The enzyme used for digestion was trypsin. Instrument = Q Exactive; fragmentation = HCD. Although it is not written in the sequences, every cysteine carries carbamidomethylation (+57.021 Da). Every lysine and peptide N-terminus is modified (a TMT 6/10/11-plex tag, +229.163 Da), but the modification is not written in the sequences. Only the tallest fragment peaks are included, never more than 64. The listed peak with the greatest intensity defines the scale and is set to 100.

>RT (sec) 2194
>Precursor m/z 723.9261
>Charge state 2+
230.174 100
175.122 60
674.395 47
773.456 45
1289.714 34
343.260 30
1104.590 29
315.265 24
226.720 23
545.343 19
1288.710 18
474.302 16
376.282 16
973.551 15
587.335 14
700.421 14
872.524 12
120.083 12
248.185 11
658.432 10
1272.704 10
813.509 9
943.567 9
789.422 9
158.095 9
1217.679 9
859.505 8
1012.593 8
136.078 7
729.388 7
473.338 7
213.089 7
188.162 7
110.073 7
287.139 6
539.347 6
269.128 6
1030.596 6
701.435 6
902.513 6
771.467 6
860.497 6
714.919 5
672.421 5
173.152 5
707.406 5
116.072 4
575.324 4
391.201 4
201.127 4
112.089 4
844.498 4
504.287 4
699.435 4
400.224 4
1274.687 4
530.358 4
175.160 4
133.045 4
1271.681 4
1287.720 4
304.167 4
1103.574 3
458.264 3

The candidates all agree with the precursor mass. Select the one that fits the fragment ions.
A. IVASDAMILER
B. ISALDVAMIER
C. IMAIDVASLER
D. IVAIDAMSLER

C: IMAIDVASLER. The number of matched b and y ions is 6 for A, 6 for B, 17 for C and 8 for D.

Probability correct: 99%
Marked peaks:
112.089	Imm-R-NH3
158.095	y1-NH3
175.122	y1
201.127	internal SL
230.174	tag ion
287.139	y2-NH3
304.167	y2
315.265	a1
343.260	b1
400.224	y3-NH3
474.302	b2
504.287	y4
545.343	b3
575.324	y5
658.432	b4
674.395	y6
714.919	prec-H2O++
773.456	b5
789.422	y7
872.524	b6
902.513	y8
943.567	b7
973.551	y9
1012.593	b8-H2O
1030.596	b8
1104.590	y10